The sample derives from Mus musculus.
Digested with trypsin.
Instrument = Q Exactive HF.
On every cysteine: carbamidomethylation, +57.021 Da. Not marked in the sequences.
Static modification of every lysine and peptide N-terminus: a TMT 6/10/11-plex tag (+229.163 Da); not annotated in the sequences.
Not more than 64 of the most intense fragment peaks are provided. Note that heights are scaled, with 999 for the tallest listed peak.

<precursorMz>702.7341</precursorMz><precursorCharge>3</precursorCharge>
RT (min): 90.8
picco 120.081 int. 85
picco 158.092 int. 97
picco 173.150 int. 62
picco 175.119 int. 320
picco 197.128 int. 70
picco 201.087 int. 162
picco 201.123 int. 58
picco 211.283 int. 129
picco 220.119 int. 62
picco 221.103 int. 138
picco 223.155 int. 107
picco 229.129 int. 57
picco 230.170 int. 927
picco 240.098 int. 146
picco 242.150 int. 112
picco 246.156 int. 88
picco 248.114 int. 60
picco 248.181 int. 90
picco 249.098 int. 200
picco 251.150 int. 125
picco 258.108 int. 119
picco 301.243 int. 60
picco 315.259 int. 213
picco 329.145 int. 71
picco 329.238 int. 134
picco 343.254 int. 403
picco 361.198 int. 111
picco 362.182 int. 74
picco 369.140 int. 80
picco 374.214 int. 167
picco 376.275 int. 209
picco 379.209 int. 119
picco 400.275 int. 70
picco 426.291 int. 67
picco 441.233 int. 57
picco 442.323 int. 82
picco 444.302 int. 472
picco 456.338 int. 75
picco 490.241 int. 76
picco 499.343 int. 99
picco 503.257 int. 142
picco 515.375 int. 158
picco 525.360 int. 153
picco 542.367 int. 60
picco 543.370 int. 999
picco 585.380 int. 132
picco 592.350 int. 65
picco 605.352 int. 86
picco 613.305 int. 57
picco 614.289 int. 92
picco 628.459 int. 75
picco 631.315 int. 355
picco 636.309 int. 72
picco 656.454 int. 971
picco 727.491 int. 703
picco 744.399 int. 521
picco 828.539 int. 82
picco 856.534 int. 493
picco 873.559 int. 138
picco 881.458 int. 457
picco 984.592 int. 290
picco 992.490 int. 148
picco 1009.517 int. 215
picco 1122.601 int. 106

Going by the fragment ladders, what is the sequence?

Precursor m/z = 702.7341, charge = 3+, neutral mass = 2105.180 Da.

Reading the y ions from the C-terminus, with water plus a proton (19.018) as the start:
y1 175.119: +156.101 = R
y2 246.156: +71.037 = A
y3 374.214: +128.058 = Q
y4 503.257: +129.043 = E
y5 631.315: +128.058 = Q
y6 744.399: +113.084 = L/I
y7 881.458: +137.059 = H
y8 1009.517: +128.059 = Q
y9 1122.601: +113.084 = L/I
Final y -> MH+: 983.59 = a gap of unknown composition

Reading the b ions from the N-terminus, with a proton (1.007) as the start:
b1 343.254: +342.247 = L/I with the terminal +229.16
b2 444.302: +101.048 = T
b3 543.370: +99.068 = V
b4 656.454: +113.084 = L/I
b5 727.491: +71.037 = A
b6 856.534: +129.043 = E
b7 984.592: +128.058 = Q

The matching sequence is LTVIAEQIQHLQEQAR, which has a calculated mass of 2105.180 Da. These steps cannot tell L from I.

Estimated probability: 0.99
Peak assignments: 158.092 = y1-NH3; 175.119 = y1; 201.087 = int. AE; 201.123 = int. TV; 223.155 = int. HL-CO; 229.129 = y2-NH3; 230.170 = cleaved tag; 240.098 = int. EQ-H2O; 242.150 = int. QI; 246.156 = y2; 251.150 = int. HL; 258.108 = int. EQ; 315.259 = a1; 329.145 = int. AEQ; 343.254 = b1; 374.214 = y3; 379.209 = int. IQH; 426.291 = b2-H2O; 441.233 = y7++; 444.302 = b2; 503.257 = y4; 515.375 = a3; 525.360 = b3-H2O; 543.370 = b3; 613.305 = y5-H2O; 614.289 = y5-NH3; 628.459 = a4; 631.315 = y5; 656.454 = b4; 727.491 = b5; 744.399 = y6; 828.539 = a6; 856.534 = b6; 881.458 = y7; 984.592 = b7; 992.490 = y8-NH3; 1009.517 = y8; 1122.601 = y9